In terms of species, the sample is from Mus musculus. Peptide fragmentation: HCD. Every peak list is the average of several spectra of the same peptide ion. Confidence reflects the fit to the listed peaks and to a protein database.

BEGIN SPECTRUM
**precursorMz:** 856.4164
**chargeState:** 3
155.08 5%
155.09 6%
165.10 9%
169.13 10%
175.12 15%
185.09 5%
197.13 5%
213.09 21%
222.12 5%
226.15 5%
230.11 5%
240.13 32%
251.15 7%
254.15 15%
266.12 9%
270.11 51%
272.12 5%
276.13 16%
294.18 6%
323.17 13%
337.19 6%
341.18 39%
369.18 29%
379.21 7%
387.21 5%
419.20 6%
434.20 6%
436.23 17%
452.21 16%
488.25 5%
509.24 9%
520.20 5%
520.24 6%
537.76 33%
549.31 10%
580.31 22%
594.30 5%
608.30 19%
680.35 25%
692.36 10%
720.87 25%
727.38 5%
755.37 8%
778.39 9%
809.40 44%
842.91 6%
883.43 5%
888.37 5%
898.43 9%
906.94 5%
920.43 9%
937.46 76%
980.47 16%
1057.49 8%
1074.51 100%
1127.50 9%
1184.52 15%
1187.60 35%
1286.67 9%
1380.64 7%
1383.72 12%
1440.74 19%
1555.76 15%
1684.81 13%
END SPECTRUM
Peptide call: Q[Gln->pyro-Glu]KPDGVFQEDGPVIHQEMIGGFR
Reliability: confident
Modified residues: cyclisation to pyroglutamate on Q1
Calculated monoisotopic mass: 2566.2275 Da
Taxon: Mus musculus
Order not fixed by the main ion series: Q1-K2, G21-F22
Peak labels: 1074.51 is y9; 937.46 is y8; 270.11 is internal PDG; 809.40 is y7; 341.18 is internal KPD; 1187.60 is y10; 537.76 is y9 2+; 240.13 is b2; 369.18 is internal PDGV; 720.87 is y13 2+; 680.35 is y6; 580.31 is a6; 213.09 is internal PD; 1440.74 is y13; 608.30 is b6; 436.23 is y4; 980.47 is y17 2+; 452.21 is b4; 276.13 is internal FQ; 175.12 is y1; 1184.52 is b11; 254.15 is internal GPV; 1555.76 is y14; 1684.81 is y15; 1383.72 is y12; 549.31 is y5; 692.36 is y12 2+; 169.13 is internal PV-CO; 1127.50 is b10; 898.43 is y16-NH3 2+; 920.43 is y8-NH3; 778.39 is y14 2+; 1286.67 is y11; 509.24 is b5; 266.12 is internal HQ; 755.37 is b7; 1057.49 is y9-NH3; 379.21 is y3; 251.15 is internal IH; 1380.64 is b13; 434.20 is b4-H2O; 842.91 is y15 2+; 419.20 is y4-NH3; 337.19 is b3; 226.15 is internal KP; 906.94 is y16 2+; 272.12 is internal DGV; 594.30 is y10 2+; 197.13 is internal PV; 185.09 is internal PD-CO; 520.20 is internal FQED; 222.12 is b2-H2O; 155.08 is internal GP; 883.43 is b8; 727.38 is a7